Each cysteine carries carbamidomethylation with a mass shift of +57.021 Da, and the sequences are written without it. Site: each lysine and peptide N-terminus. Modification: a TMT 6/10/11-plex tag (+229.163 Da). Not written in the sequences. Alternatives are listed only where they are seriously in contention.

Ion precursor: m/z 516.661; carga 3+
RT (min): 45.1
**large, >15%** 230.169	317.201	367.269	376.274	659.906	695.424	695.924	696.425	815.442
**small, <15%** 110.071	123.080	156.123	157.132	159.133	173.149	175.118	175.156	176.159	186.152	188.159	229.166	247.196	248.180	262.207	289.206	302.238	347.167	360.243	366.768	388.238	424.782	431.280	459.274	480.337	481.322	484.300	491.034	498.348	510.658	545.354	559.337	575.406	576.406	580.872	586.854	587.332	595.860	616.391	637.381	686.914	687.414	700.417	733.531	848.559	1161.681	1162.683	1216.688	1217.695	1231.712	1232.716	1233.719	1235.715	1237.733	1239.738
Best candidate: SAAGALDKK
Match probability: 99%
Other candidates: none in contention
Formula: C60[13C]12H125N14[15N]3O19; Theoretical neutral mass: 1546.9651 Da; Explained intensity: 43%; Cleavages seen: 7 of 8; Neutral mass: 1546.961 Da
Ion assignments: y1 +K (376.274), y2 +K (733.531), y2++ (367.269), y3 +D (848.559), y3++ (424.782), y4++ +L (481.322), y6++ +GA (545.354), y7++ +A (580.872), y8++ +A (616.391), b1 +S (317.201), b2 +A (388.238), b3 +A (459.274), b5 +GA (587.332), b6 +L (700.417), b7 +D (815.442), b8++ +K (586.854), a1 (289.206), a2 (360.243), a3 (431.280), a5 (559.337), p-H2O+++ (510.658), whole tag (230.169)

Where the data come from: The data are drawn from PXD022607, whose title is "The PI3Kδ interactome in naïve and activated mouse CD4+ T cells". The biological source of the sample is Mus musculus. Sample conditions: material: CD4+ T cell blasts; extract: streptavidin affinity purification; mixed: p110δ-AviTag vs control pull-down, unstimulated vs TCR-stimulated. Protease: trypsin. The peptide ions were fragmented by HCD; the mass spectrometer was Q Exactive Plus.